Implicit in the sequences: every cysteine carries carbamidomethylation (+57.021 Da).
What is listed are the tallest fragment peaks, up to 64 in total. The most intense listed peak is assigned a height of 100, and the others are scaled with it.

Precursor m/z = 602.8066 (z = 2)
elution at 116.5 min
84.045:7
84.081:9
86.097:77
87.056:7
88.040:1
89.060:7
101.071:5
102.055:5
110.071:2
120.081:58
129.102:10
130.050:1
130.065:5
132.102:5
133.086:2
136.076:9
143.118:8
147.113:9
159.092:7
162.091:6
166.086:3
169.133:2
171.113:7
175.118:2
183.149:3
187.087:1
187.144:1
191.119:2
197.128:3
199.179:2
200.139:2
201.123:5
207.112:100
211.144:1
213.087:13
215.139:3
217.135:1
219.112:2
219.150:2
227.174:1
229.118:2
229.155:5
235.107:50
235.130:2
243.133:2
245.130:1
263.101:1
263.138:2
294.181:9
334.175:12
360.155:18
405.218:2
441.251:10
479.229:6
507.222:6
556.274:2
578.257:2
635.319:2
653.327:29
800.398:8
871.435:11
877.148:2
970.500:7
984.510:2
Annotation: y1 +K 147.113; y2 +F 294.181; y3 +F 441.251; y4 +D 556.274; y5 +P 653.327; y6 +F 800.398; y7 +A 871.435; y8 +V 970.500; b2 +SF 235.107; b3 +V 334.175; b4 +A 405.218; y1-H2O 129.102; y5-H2O 635.319; a2 207.112; internal VA-CO 143.118; internal VA 171.113; internal AF-CO 191.119; internal PD 213.087; internal FP-CO 217.135; internal AF 219.112; internal FP 245.130; internal DF 263.101; internal FPD 360.155; internal FPDF 507.222; Imm-K-NH3 84.081; Imm-D 88.040; Imm-F 120.081
Putative peptide: SFVAFPDFFK - confident
Error: +1.8 ppm | Cleavages seen: 8 of 9 | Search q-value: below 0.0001 | Source protein: Sucrase-isomaltase, intestinal (si, A0AC58HWA7) | Measured neutral mass: 1203.599 Da

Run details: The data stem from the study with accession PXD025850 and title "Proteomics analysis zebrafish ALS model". The sample was obtained from Danio rerio. The sample: material: whole larvae; time: 6 days post fertilization. The proteins were cleaved with trypsin. What were the spectra measured on? Q Exactive.